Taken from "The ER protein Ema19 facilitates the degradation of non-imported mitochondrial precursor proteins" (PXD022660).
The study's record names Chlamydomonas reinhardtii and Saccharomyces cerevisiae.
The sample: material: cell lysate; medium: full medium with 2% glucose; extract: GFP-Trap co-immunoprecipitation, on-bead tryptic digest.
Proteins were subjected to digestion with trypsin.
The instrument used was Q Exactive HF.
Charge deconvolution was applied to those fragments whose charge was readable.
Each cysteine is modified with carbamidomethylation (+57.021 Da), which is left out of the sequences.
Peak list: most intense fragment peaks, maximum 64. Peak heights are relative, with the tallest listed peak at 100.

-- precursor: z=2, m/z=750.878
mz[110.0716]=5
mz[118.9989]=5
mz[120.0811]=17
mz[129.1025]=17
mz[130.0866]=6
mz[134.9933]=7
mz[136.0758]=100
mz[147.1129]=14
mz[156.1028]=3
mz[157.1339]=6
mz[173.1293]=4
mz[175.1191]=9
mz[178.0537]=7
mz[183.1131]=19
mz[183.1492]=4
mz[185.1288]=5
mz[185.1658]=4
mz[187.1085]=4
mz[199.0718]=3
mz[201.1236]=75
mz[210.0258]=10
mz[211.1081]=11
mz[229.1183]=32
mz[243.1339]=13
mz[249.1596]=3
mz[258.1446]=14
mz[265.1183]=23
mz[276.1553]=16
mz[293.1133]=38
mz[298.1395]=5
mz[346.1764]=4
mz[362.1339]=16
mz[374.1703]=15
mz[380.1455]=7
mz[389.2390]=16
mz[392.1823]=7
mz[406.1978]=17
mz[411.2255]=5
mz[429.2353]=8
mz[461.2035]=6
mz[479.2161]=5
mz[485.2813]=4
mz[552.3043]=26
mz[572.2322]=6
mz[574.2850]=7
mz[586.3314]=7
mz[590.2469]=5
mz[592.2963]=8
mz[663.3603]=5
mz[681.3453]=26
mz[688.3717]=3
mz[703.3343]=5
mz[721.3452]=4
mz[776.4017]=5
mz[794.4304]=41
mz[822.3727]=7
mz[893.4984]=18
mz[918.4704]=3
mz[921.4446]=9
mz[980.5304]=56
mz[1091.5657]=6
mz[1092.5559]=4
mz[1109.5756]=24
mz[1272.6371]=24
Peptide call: EVYESVIEYIEK, probability 0.99
Modifications: none
Chemical formula: C69H105N13O24
Calculated mass: 1499.7395 Da
Backbone bonds with an ion: 10 of 11
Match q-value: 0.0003
From protein: FACT complex subunit SPT16 (SPT16, P32558)
Position in protein: 340-351
Taxon: Saccharomyces cerevisiae
Neutral mass: 1499.741 Da
Assigned peaks: y1-H2O at 129.1025, y1-NH3 at 130.0866, imm Y at 136.0758, y1 at 147.1129, int. SV at 187.1085, a2 at 201.1236, b2-H2O at 211.1081, b2 at 229.1183, int. IE at 243.1339, y2-H2O at 258.1446, int. YE-CO at 265.1183, y2 at 276.1553, int. YE at 293.1133, int. YES-H2O at 362.1339, b3-H2O at 374.1703, int. YES at 380.1455, y3 at 389.2390, b3 at 392.1823, int. IEY at 406.1978, int. ESVI at 429.2353, int. VYES at 479.2161, y4 at 552.3043, b5-H2O at 590.2469, y5 at 681.3453, y6 at 794.4304, y7 at 893.4984, y8 at 980.5304, y9-H2O at 1091.5657, y9-NH3 at 1092.5559, y9 at 1109.5756, y10 at 1272.6371